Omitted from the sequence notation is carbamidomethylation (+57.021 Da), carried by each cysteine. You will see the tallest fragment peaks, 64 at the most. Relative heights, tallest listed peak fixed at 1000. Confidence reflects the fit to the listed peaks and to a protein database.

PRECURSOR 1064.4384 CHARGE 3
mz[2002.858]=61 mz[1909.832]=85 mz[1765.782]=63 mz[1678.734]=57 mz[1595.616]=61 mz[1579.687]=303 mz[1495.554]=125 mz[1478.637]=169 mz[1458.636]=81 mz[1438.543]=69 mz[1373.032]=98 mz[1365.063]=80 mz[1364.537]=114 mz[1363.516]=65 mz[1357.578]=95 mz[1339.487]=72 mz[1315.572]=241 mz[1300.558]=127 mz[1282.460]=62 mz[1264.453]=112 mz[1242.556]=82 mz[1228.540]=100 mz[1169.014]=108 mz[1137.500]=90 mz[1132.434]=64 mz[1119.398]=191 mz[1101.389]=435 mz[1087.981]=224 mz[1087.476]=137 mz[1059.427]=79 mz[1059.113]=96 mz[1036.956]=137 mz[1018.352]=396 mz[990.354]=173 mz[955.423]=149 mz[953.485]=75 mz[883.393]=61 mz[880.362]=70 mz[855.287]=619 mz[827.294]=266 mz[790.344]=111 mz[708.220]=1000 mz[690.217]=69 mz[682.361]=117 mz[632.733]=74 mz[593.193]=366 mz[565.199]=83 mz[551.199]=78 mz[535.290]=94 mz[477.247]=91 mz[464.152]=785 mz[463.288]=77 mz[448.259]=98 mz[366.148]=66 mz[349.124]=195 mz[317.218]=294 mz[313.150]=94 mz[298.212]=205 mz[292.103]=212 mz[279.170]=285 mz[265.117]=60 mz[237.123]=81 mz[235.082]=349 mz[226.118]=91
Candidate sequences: {"HN[-17.0265]GGDEDFYTYGSSVTYSCDRDFSMLGK": "70%"}
Ions assigned:
mz[2002.858]=61[?] mz[1909.832]=85[y_17] mz[1765.782]=63[y_15] mz[1678.734]=57[?] mz[1595.616]=61[?] mz[1579.687]=303[y_13] mz[1495.554]=125[?] mz[1478.637]=169[y_12] mz[1458.636]=81[?] mz[1438.543]=69[?] mz[1373.032]=98[?] mz[1365.063]=80[?] mz[1364.537]=114[?] mz[1363.516]=65[b_24-H2O++] mz[1357.578]=95[?] mz[1339.487]=72[b_12] mz[1315.572]=241[y_11] mz[1300.558]=127[?] mz[1282.460]=62[b_11] mz[1264.453]=112[b_11-H2O] mz[1242.556]=82[y_21++] mz[1228.540]=100[y_10] mz[1169.014]=108[y_20++] mz[1137.500]=90[?] mz[1132.434]=64[?] mz[1119.398]=191[b_10] mz[1101.389]=435[b_10-H2O] mz[1087.981]=224[y_19++ M+1] mz[1087.476]=137[y_19++] mz[1059.427]=79[?] mz[1059.113]=96[?] mz[1036.956]=137[y_18++] mz[1018.352]=396[b_9] mz[990.354]=173[a_9] mz[955.423]=149[y_17++] mz[953.485]=75[y_8] mz[883.393]=61[y_15++] mz[880.362]=70[?] mz[855.287]=619[b_8] mz[827.294]=266[a_8] mz[790.344]=111[y_13++] mz[708.220]=1000[b_7] mz[690.217]=69[b_7-H2O] mz[682.361]=117[y_6] mz[632.733]=74[b_11-H2O++] mz[593.193]=366[b_6] mz[565.199]=83[a_6] mz[551.199]=78[b_10-H2O++] mz[535.290]=94[y_5] mz[477.247]=91[y_8++] mz[464.152]=785[b_5] mz[463.288]=77[?] mz[448.259]=98[y_4] mz[366.148]=66[int. FSM] mz[349.124]=195[b_4] mz[317.218]=294[y_3] mz[313.150]=94[?] mz[298.212]=205[?] mz[292.103]=212[b_3] mz[279.170]=285[?] mz[265.117]=60[int. YT] mz[237.123]=81[int. YT-CO] mz[235.082]=349[b_2] mz[226.118]=91[?]

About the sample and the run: The enzyme used for digestion was trypsin.